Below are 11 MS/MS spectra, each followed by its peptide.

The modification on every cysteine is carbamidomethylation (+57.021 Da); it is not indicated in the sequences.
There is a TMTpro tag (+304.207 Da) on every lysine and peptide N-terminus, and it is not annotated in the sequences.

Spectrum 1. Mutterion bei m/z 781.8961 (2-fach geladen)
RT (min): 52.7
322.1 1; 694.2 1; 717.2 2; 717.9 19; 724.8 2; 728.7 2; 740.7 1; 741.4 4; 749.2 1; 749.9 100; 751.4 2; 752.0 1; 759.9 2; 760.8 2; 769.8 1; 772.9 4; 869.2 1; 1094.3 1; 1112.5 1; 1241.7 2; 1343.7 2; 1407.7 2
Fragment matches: 322.1 [y2 +M[Oxidation]R], 751.4 [b4], 1112.5 [b7 +VVY], 1241.7 [b8 +E], 772.9 [parent-H2O²⁺]
Candidate: M[Oxidation]IEGVVYEM[Oxidation]R
Chance of being right: 90%
Could also be: -
Theoretical neutral mass: 1561.7805 Da
Intensity explained: 6%
Protein match: Myosin-binding protein C, cardiac-type (MYBPC3, Q14896)
Stretches of unproven order: M1-G4, V5-Y7, M9-R10

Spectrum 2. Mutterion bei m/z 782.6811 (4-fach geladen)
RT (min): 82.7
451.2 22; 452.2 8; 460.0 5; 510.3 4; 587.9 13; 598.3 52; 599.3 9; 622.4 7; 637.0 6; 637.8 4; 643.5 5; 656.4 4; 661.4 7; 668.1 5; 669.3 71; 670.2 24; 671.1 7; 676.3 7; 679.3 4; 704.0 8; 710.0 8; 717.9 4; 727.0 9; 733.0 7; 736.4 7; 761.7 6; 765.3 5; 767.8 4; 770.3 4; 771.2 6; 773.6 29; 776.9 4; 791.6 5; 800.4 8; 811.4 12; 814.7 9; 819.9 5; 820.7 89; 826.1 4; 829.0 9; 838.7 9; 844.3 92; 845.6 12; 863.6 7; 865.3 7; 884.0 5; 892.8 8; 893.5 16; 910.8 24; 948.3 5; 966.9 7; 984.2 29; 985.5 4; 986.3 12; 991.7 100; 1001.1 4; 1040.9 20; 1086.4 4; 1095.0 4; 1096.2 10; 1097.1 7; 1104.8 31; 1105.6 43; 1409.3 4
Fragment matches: 451.2 [y1 +K], 598.3 [y2 +F], 669.3 [y3 +A], 892.8 [y18³⁺], 811.4 [b4], 622.4 [b5²⁺ +K], 679.3 [b6²⁺ +N], 910.8 [b11²⁺], 984.2 [b12²⁺ +F], 1040.9 [b13²⁺ +L], 1104.8 [b14²⁺ +E], 844.3 [b17³⁺ +HLA], 893.5 [b18³⁺ +F], 1096.2 [b14-H2O²⁺], 829.0 [y12²⁺ or b10²⁺], 599.3 [y2 isotope], 670.2 [y3 isotope]
Candidate: FETEKNNGAGYFLEHLAFK
Chance of being right: 99%
Could also be: -
Theoretical neutral mass: 3126.6960 Da
Intensity explained: 45%
Protein match: Cytochrome b-c1 complex subunit 1, mitochondrial (UQCRC1, P31930)
Stretches of unproven order: E2-E4, N7-Y11, H15-L16

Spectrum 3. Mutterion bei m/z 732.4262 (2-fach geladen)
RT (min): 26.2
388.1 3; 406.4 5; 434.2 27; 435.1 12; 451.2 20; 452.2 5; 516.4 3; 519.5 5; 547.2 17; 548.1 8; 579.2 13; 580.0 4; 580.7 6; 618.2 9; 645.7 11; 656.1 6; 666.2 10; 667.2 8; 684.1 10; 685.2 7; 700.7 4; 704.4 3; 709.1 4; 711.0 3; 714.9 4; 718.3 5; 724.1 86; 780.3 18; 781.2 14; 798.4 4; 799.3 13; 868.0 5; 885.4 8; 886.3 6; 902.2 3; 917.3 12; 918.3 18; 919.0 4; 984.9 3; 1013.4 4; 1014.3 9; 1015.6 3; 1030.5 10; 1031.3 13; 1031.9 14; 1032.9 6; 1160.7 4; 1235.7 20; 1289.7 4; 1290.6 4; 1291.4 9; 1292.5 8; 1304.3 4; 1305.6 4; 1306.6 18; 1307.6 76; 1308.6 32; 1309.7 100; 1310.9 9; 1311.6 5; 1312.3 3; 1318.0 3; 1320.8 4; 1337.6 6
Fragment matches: 451.2 [y1 +K], 579.2 [y2 +Q], 780.3 [y4 +NS], 917.3 [y5 +H], 1030.5 [y6 +L], 434.2 [b1 +E], 547.2 [b2 +L], 684.1 [b3 +H], 798.4 [b4 +N], 885.4 [b5 +S], 656.1 [a3], 666.2 [y3 or b3-H2O], 724.1 [parent-NH3²⁺], 452.2 [y1 isotope], 548.1 [b2 isotope], 580.0 [y2 isotope]
Candidate: ELHNSQK
Chance of being right: 98%
Could also be: -
Theoretical neutral mass: 1462.8389 Da
Intensity explained: 33%
Protein match: Sarcolemmal membrane-associated protein (SLMAP, Q14BN4)
Stretches of unproven order: none

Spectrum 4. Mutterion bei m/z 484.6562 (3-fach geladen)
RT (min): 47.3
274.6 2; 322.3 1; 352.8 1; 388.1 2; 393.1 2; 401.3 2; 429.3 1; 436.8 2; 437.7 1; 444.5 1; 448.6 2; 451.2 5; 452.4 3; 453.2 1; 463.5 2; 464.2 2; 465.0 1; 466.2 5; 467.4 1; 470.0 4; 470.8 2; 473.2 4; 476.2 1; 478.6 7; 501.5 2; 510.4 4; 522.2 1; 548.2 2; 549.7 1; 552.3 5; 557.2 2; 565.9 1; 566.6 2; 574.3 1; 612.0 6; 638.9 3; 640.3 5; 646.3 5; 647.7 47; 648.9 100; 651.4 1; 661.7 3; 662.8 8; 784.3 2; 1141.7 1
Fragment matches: 552.3 [y2 +TK], 501.5 [b6²⁺]
Candidate: RILNVTK
Chance of being right: 85%
Could also be: -
Theoretical neutral mass: 1450.9481 Da
Intensity explained: 3%
Stretches of unproven order: R1-V5

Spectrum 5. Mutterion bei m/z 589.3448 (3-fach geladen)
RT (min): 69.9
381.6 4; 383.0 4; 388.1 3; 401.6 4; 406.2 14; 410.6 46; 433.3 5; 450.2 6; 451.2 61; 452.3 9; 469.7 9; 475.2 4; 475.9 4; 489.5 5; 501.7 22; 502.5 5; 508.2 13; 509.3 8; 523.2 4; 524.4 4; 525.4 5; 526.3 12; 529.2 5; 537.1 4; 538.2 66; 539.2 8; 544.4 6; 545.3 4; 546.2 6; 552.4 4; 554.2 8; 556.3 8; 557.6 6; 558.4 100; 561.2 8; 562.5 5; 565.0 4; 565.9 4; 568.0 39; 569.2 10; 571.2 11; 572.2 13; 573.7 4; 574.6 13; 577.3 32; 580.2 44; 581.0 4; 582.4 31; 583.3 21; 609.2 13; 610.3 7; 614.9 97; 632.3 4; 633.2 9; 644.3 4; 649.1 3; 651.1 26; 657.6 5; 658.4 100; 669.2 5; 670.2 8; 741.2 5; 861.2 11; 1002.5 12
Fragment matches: 451.2 [y1 +K], 538.2 [y2 +S], 651.1 [y3 +L], 561.2 [y7²⁺], 1002.5 [b6], 501.7 [b6²⁺], 558.4 [b7²⁺ +I], 614.9 [b8²⁺ +L], 658.4 [b9²⁺ +S], 452.3 [y1 isotope], 539.2 [y2 isotope]
Candidate: QPDVEEILSK
Chance of being right: 99%
Could also be: -
Theoretical neutral mass: 1765.0119 Da
Intensity explained: 50%
Protein match: Dystrophin (DMD, P11532)
Stretches of unproven order: Q1-D3, V4-E6

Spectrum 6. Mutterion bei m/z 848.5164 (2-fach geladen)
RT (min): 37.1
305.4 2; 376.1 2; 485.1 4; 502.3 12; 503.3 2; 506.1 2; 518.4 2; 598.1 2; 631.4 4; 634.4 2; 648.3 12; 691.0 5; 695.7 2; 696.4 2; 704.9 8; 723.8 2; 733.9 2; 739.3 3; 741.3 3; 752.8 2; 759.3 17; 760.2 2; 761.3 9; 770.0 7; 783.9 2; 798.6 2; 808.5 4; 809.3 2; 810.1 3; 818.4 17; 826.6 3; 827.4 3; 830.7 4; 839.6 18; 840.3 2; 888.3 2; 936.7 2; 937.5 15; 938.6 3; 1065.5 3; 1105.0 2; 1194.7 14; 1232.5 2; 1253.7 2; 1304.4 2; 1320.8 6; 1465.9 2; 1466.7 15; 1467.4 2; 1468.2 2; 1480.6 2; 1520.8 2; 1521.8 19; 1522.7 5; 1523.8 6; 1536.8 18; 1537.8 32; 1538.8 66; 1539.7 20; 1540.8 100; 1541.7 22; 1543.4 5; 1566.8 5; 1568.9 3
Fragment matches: 502.3 [y4], 631.4 [y5 +E], 759.3 [y6 +Q], 888.3 [y7 +E], 1320.8 [y8 +K], 376.1 [b1 +A], 808.5 [b2 +K], 937.5 [b3 +E], 1065.5 [b4 +Q], 1194.7 [b5 +E], 648.3 [b6²⁺ +T], 704.9 [b7²⁺ +I], 1521.8 [b8 +L], 761.3 [b8²⁺], 485.1 [y4-NH3], 741.3 [y6-H2O], 839.6 [parent-H2O²⁺], 503.3 [y4 isotope], 760.2 [y6 isotope], 809.3 [b2 isotope], 938.6 [b3 isotope], 1522.7 [b8 isotope]
Candidate: AKEQETILR
Chance of being right: 99%
Could also be: -
Theoretical neutral mass: 1695.0176 Da
Intensity explained: 31%
Protein match: Titin (TTN, Q8WZ42)
Stretches of unproven order: none

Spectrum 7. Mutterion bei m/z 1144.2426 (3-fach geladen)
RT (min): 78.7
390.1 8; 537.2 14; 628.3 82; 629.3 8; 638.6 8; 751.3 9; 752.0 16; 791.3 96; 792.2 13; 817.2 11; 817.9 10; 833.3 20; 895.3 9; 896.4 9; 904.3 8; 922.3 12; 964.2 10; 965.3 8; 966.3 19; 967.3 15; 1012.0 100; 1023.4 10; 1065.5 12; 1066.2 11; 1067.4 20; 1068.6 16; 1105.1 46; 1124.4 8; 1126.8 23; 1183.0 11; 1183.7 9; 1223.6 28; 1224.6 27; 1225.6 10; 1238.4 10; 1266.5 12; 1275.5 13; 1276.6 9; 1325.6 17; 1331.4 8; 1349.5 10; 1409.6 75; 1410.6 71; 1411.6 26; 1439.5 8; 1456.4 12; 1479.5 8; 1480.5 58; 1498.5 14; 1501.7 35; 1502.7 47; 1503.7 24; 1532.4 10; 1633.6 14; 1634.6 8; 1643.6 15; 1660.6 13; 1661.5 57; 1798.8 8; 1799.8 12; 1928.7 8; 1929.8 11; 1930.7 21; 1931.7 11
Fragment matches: 537.2 [y5], 895.3 [y8 +TEQ], 966.3 [y9 +A], 1065.5 [y10 +V], 1275.5 [y12 +PI], 1501.7 [y14 +PE], 751.3 [y14²⁺], 817.2 [y15²⁺ +M], 1183.0 [y22²⁺], 904.3 [b6], 1124.4 [b8 +YG], 1223.6 [b9 +V], 1409.6 [b11 +GE], 1798.8 [b14 +PYE], 1929.8 [b15 +M], 1126.8 [b18²⁺ +PEP], 1183.7 [b19²⁺ +I], 967.3 [y9 isotope], 1224.6 [b9 isotope], 1276.6 [y12 isotope], 1410.6 [b11 isotope]
Candidate: VSAVNEYGVGEPYEMPEPIVATEQPAPPR
Chance of being right: 90%
Could also be: -
Theoretical neutral mass: 3429.7087 Da
Intensity explained: 31%
Protein match: Titin (TTN, Q8WZ42)
Stretches of unproven order: V1-E6, G10-E11, P12-E14, P16-E17, T22-Q24, P25-R29

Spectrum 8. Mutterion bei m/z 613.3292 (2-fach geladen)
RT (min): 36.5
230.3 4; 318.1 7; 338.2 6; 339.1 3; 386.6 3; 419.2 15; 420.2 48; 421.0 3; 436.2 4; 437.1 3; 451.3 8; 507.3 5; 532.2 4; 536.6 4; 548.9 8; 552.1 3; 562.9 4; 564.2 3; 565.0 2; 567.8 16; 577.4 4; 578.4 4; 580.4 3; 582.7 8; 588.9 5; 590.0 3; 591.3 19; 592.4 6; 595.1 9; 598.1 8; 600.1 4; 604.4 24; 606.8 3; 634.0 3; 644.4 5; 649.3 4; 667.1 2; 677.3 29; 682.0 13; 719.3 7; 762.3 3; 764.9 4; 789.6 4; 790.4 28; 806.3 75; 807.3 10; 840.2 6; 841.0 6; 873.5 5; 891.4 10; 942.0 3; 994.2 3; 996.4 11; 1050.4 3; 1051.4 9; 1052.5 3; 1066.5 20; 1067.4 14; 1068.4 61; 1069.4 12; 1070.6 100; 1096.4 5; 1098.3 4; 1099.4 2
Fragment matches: 436.2 [y3 +TCR], 719.3 [y6 +GII], 806.3 [y7 +S], 420.2 [b1 +D], 507.3 [b2 +S], 564.2 [b3 +G], 677.3 [b4 +I], 790.4 [b5 +I], 891.4 [b6 +T], 1051.4 [b7 +C], 419.2 [y3-NH3], 532.2 [y4-NH3], 873.5 [b6-H2O], 649.3 [a4], 762.3 [a5], 604.4 [parent-H2O²⁺], 807.3 [y7 isotope], 1052.5 [b7 isotope]
Candidate: DSGIITCR
Chance of being right: 99%
Could also be: -
Theoretical neutral mass: 1224.6457 Da
Intensity explained: 40%
Protein match: Titin (TTN, Q8WZ42)
Stretches of unproven order: none

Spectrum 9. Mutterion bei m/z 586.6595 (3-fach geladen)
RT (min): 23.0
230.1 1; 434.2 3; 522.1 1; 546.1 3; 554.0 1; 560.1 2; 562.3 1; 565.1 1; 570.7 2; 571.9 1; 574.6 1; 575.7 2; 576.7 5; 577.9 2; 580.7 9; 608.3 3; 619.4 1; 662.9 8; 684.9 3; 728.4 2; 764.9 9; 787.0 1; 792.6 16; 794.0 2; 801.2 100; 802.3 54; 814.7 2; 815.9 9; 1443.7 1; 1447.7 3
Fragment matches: 575.7 [y8²⁺], 662.9 [y10²⁺ +SS], 434.2 [b1 +E], 608.3 [b3 +SS], 684.9 [b8²⁺], 728.4 [b9²⁺ +S], 792.6 [b10²⁺ or b5], 580.7 [parent-H2O³⁺]
Candidate: ESSPSGSKSQR
Chance of being right: 90%
Could also be: -
Theoretical neutral mass: 1756.9565 Da
Intensity explained: 19%
Protein match: MICOS complex subunit MIC19 (CHCHD3, Q9NX63)
Stretches of unproven order: P4-K8, Q10-R11

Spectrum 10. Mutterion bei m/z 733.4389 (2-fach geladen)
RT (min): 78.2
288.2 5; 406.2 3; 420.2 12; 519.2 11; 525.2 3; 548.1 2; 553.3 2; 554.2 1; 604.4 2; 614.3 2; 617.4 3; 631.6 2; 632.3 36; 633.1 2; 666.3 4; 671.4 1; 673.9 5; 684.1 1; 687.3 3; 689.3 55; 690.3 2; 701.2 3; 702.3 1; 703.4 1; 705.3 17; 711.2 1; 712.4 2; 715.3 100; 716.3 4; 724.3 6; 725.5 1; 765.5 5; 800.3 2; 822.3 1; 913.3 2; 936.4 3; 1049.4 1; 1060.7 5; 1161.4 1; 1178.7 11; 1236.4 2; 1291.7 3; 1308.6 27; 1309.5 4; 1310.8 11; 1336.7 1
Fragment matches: 288.2 [y2 +IR], 701.2 [y6], 800.3 [y7 +V], 1060.7 [y9 +FL], 406.2 [b1 +T], 553.3 [b2 +F], 666.3 [b3 +L], 765.5 [b4 +V], 936.4 [b6 +GN], 1178.7 [b8 +LE], 1291.7 [b9 +I], 525.2 [a2], 724.3 [parent-H2O²⁺], 702.3 [y6 isotope]
Candidate: TFLVGNLEIR
Chance of being right: 90%
Could also be: -
Theoretical neutral mass: 1464.8625 Da
Intensity explained: 15%
Protein match: Cartilage intermediate layer protein 1 (CILP, O75339)
Stretches of unproven order: G5-N6, L7-E8

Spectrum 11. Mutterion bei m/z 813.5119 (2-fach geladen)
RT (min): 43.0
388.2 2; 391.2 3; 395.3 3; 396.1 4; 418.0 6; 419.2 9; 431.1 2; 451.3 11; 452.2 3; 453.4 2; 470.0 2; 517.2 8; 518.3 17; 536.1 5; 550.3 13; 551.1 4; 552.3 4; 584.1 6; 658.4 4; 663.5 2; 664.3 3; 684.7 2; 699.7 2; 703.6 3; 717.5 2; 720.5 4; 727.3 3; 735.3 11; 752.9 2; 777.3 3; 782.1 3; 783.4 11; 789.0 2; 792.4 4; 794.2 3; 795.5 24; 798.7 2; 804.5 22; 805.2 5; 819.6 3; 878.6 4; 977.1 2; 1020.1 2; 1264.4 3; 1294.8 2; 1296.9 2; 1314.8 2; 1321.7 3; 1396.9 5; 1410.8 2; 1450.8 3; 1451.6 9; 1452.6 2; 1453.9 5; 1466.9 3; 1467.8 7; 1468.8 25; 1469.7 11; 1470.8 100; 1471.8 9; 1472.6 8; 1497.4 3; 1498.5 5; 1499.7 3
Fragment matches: 720.5 [y3 +LKR], 819.6 [y4 +V], 1451.6 [b9], 431.1 [b2-H2O], 518.3 [b3-H2O], 878.6 [a7], 804.5 [parent-H2O²⁺], 1452.6 [b9 isotope]
Candidate: GSSASLVLKR
Chance of being right: 90%
Could also be: -
Theoretical neutral mass: 1625.0121 Da
Intensity explained: 14%
Protein match: Solute carrier family 25 member 3 (SLC25A3, Q00325)
Stretches of unproven order: G1-L6, L8-K9

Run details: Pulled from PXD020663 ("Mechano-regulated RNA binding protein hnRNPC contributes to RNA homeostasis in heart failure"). The sample is from Homo sapiens. The study asks how extracellular matrix remodelling in heart failure changes the RNA-binding protein hnRNPC, its localisation to the sarcomeric Z-disk, and alternative splicing. The proteomics part uses hnRNPC immunoprecipitation and TMT-labelled quantitative proteomics. enzyme=trypsin. Fragmentation: CID; instrument: Orbitrap Fusion Lumos. MS2 resolution: low (0.5 m/z tolerance).